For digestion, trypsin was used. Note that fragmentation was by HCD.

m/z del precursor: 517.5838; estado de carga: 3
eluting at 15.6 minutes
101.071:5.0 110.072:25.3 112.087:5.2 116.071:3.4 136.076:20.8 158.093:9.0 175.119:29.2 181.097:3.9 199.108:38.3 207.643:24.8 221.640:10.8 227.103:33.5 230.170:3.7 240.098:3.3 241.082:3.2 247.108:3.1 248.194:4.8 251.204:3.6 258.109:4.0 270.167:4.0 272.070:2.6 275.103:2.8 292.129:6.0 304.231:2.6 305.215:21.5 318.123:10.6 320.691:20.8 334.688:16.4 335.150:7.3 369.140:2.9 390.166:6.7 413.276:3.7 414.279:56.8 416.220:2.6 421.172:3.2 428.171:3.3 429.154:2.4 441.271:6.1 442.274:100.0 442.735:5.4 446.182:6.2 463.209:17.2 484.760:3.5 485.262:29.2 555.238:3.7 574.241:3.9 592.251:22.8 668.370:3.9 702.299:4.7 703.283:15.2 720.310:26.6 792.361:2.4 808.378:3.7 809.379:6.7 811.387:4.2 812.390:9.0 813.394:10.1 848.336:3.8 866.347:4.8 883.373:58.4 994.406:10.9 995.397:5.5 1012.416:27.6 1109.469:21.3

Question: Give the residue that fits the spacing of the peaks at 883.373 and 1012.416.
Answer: Subtraction gives 129.043, which matches the residue mass of glutamate (E) (129.043).

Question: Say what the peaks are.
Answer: y1 +R at 175.119; y2 +C(+57.02) at 335.150; y3 +Q at 463.209; y4 +E at 592.251; y5 +Q at 720.310; y6 +Y at 883.373; y7 +E at 1012.416; y8 +P at 1109.469; y8(2+) at 555.238; b1 +(+304.21)-H at 442.274; b1(2+) at 221.640; b2(2+) +P at 270.167; b3 +E at 668.370; b3(2+) at 334.688; b4(2+) +Y at 416.220; y1-NH3 at 158.093; y2-NH3 at 318.123; y3-NH3 at 446.182; y4-H2O at 574.241; y5-H2O at 702.299; y5-NH3 at 703.283; y6-NH3 at 866.347; y7-H2O at 994.406; y7-NH3 at 995.397; a1 at 414.279; int. PE-CO at 199.108; int. PE at 227.103; int. QE-H2O at 240.098; int. QE at 258.109; int. YQ at 292.129; int. PEY at 390.166; int. EYQ at 421.172; Imm-Q at 101.071; Imm-H at 110.072; Imm-R-NH3 at 112.087; Imm-Y at 136.076; tag ion at 305.215

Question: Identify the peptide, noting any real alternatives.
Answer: (+304.21)-HPEYQEQC(+57.02)R (secure, 99%)

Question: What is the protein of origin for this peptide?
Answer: Cytochrome P450 4F11 (CYP4F11, Q9HBI6, Homo sapiens), residues 347 to 355.

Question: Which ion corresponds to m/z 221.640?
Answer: The peak at m/z 221.640 is b1(2+): the first residue (H), charge 2+.